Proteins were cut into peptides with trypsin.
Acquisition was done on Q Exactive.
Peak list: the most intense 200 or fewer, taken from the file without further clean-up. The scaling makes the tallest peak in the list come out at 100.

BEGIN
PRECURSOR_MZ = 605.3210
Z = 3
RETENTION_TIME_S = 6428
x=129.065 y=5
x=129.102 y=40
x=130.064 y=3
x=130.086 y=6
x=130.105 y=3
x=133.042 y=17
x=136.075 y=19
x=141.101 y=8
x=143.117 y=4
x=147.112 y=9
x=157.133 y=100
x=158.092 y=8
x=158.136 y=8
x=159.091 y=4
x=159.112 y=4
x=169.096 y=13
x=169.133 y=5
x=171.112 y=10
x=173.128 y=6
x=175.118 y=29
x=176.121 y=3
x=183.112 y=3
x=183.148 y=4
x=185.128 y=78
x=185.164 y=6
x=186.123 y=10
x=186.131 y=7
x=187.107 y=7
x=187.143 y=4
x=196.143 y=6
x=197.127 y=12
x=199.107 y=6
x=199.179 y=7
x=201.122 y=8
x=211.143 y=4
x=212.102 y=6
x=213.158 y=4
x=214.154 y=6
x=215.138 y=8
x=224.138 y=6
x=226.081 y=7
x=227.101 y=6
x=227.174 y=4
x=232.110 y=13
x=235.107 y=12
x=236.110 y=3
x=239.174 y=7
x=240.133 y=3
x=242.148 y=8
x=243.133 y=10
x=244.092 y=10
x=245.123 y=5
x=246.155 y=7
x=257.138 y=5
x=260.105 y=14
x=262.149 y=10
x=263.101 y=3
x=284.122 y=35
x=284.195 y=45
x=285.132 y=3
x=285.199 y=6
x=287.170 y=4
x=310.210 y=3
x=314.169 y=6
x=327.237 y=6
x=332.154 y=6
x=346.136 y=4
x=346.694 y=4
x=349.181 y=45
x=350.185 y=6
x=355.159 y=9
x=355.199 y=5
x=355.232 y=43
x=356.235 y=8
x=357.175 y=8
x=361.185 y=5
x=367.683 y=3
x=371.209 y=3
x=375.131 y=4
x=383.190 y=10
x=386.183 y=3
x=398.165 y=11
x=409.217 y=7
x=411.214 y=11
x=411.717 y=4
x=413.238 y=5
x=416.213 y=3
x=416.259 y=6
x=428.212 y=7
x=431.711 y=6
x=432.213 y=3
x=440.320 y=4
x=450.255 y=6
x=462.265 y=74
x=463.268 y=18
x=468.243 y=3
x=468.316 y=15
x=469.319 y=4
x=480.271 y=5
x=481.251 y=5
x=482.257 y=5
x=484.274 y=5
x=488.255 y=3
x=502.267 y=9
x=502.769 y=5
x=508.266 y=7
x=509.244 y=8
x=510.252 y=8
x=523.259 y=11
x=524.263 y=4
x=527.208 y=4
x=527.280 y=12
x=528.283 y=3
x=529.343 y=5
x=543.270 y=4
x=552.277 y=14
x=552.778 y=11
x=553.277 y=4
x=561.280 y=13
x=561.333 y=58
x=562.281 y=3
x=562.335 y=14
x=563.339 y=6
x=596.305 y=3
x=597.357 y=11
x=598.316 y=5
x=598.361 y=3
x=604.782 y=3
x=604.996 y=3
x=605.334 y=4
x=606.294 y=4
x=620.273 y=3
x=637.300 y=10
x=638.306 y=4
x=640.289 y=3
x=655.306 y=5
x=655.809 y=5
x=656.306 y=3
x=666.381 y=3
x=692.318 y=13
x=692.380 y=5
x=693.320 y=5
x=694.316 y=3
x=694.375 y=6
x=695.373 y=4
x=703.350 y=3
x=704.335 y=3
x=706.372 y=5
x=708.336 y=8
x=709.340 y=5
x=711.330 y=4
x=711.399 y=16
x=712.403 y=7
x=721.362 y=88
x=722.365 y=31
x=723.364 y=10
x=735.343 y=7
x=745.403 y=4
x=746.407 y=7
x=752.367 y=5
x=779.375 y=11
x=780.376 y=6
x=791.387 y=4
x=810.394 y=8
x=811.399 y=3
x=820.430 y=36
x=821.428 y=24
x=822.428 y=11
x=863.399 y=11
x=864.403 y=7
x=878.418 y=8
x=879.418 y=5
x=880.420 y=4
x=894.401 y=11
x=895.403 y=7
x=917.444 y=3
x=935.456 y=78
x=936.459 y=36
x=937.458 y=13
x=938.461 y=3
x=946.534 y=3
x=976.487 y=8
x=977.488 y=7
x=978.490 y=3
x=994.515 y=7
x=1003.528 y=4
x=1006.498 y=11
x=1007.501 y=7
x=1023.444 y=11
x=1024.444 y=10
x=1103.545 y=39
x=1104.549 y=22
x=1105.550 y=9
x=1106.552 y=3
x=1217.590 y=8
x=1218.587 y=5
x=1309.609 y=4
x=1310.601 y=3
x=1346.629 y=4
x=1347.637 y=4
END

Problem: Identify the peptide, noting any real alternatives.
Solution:
1. AIVAIENPADVC[Carbamidomethyl]VISSR, 99%

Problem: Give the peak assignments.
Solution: 175.118 y1 +R | 262.149 y2 +S | 349.181 y3 +S | 462.265 y4 +I | 561.333 y5 +V | 721.362 y6 +C[Carbamidomethyl] | 361.185 y6++ | 820.430 y7 +V | 935.456 y8 +D | 1006.498 y9 +A | 1103.545 y10 +P | 552.277 y10++ | 1217.590 y11 +N | 1346.629 y12 +E | 185.128 b2 +AI | 284.195 b3 +V | 355.232 b4 +A | 468.316 b5 +I | 597.357 b6 +E | 711.399 b7 +N | 994.515 b10 +PAD | 158.092 y1-NH3 | 245.123 y2-NH3 | 332.154 y3-NH3 | 703.350 y6-H2O | 704.335 y6-NH3 | 917.444 y8-H2O | 543.270 y10-H2O++ | 694.375 b7-NH3 | 157.133 a2 | 327.237 a4 | 440.320 a5 | 141.101 PA-CO internal | 143.117 VA-CO internal | 169.096 PA internal | 171.112 VA internal | 173.128 IS-CO internal | 183.112 IS-H2O internal | 185.164 IV-CO internal | 201.122 IS internal | 212.102 NP internal | 213.158 IV internal | 215.138 IE-CO internal | 226.081 EN-H2O internal | 232.110 VC[Carbamidomethyl]-CO internal | 243.133 IE internal | 244.092 EN internal | 260.105 VC[Carbamidomethyl] internal | 284.122 PAD internal | 314.169 AIE internal | 357.175 IEN internal | 375.131 DVC[Carbamidomethyl] internal | 383.190 PADV internal | 398.165 NPAD internal | 413.238 VAIE internal | 428.212 AIEN internal | 133.042 imm C(cam) | 158.136 a2 M+1 | 176.121 y1 M+1 | 186.131 b2 M+1 | 285.199 b3 M+1 | 350.185 y3 M+1 | 356.235 b4 M+1 | 463.268 y4 M+1 | 469.319 b5 M+1 | 552.778 y10++ M+1 | 553.277 y10++ M+2 | 562.335 y5 M+1 | 563.339 y5 M+2 | 598.361 b6 M+1 | 695.373 b7-NH3 M+1 | 712.403 b7 M+1 | 722.365 y6 M+1 | 723.364 y6 M+2 | 821.428 y7 M+1 | 822.428 y7 M+2 | 936.459 y8 M+1 | 937.458 y8 M+2 | 938.461 y8 M+3 | 1007.501 y9 M+1 | 1104.549 y10 M+1 | 1105.550 y10 M+2 | 1106.552 y10 M+3 | 1218.587 y11 M+1 | 1347.637 y12 M+1
Looks chimeric with: QLFHPEQLITGKEDAANNYAR, charge 4, m/z 604.56; its peaks: 242.148 b2 | 246.155 y2 | 409.217 y3 | 523.259 y4 | 637.300 y5 | 708.336 y6 | 752.367 b6 | 779.375 y7 | 880.420 b7 | 894.401 y8 | 1023.444 y9 | 1309.609 y12